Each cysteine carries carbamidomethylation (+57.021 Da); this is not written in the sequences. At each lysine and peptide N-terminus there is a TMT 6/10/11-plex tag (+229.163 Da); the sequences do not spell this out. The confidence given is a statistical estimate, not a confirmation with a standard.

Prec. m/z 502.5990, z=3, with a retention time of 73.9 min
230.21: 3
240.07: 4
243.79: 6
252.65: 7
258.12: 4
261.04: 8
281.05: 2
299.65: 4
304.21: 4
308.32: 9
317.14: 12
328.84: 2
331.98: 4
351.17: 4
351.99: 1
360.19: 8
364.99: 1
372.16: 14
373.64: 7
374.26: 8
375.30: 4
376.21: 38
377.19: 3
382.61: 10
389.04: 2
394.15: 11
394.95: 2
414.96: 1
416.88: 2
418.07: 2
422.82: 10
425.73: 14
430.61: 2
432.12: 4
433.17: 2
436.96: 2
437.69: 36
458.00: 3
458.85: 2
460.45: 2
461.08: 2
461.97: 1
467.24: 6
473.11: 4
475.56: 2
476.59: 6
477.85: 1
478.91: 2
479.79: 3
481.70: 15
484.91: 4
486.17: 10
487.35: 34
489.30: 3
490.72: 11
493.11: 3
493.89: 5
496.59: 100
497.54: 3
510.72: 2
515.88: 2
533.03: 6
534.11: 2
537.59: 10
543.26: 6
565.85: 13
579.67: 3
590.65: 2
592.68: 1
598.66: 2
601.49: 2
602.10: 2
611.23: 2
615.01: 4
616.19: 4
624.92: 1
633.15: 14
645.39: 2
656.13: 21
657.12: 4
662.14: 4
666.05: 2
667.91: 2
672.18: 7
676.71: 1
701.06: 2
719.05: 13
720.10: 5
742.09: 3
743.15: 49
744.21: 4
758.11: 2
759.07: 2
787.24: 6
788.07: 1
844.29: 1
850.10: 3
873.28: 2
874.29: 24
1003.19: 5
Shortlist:
  ELALMGETQER (0.99)
Chemical formula: C60[13C]4H109N16[15N]O22S
Theoretical neutral mass: 1504.7758 Da
Bond coverage: 7 of 10
From protein: PH and SEC7 domain-containing protein 1 (Psd, Q5DTT2)
Location: 615-625
Protein's organism: Mus musculus
Order taken from the database: E1-A3, E10-R11
Peak assignments: 304.21 [y2] | 360.19 [y6++] | 394.15 [b5++] | 422.82 [b6++] | 425.73 [y7++] | 432.12 [y3] | 487.35 [b7++] | 496.59 [prec-H2O+++] | 537.59 [b8++] | 543.26 [b3]

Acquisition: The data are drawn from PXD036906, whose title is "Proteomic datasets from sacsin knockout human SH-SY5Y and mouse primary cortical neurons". Sample: Mus musculus. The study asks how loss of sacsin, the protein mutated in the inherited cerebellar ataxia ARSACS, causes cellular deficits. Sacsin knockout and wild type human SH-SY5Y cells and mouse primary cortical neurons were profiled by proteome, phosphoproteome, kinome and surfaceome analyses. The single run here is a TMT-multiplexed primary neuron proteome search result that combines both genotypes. Cleavage enzyme: trypsin. MS/MS fragmentation: CID. Fragment m/z values are accurate only to about 0.5.